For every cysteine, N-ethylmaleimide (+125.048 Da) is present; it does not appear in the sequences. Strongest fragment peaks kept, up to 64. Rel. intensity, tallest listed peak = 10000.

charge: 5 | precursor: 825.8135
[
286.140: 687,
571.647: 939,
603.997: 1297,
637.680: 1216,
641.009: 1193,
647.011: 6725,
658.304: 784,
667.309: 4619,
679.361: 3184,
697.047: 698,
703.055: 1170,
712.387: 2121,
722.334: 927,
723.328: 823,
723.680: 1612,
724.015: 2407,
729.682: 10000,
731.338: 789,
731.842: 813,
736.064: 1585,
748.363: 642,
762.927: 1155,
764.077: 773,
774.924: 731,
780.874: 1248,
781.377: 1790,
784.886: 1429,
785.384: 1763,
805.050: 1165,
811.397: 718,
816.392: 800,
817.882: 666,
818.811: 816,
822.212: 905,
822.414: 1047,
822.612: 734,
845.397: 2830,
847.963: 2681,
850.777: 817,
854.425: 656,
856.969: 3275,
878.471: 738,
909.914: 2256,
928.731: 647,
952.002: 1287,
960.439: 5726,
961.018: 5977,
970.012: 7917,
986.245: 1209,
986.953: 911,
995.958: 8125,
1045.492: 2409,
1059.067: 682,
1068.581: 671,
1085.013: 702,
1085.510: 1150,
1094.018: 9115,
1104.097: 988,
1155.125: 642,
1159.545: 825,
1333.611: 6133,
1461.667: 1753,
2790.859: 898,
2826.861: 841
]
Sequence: [Acetyl]-AATEPKPKPVEKPAPEPEPVATEEVQPAAEEEEEKSSK
Est. probability: 35%
Peak annotations:
729.682 y20^3
1094.018 y20^2
995.958 y18^2
970.012 b18^2
647.011 b18^3
1333.611 y12
960.439 y17^2
667.309 y12^2
856.969 b16^2
679.361 b19^3
845.397 y15^2
847.963 b16-H2O^2
1045.492 y19^2
909.914 y16^2
712.387 b20^3
781.377 y14^2 13C
1461.667 y13
736.064 b21^3
603.997 b17^3
780.874 y14^2
805.050 y22^3
1085.510 y20-NH3^2
822.414 precursor-NH3^5
571.647 b16^3
722.334 y13-H2O^2
986.953 y18-H2O^2
822.212 precursor-H2O^5
731.842 y13^2 13C
731.338 y13^2
658.304 y12-H2O^2
822.612 precursor-NH3^5 13C
1085.013 y20-H2O^2
286.140 b3
1059.067 b20-H2O^2

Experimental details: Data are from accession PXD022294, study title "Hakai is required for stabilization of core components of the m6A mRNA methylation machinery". The analysed material came from Drosophila melanogaster. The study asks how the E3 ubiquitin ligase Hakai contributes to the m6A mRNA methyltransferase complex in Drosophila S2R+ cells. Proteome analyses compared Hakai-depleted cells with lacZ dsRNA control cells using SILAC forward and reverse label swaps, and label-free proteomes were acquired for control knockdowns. Recorded for this sample: strain: S2R+; material: cells; genotype: control knockdown (lacZ dsRNA). Proteins were digested with trypsin. Spectra were recorded on Q Exactive Plus using HCD fragmentation.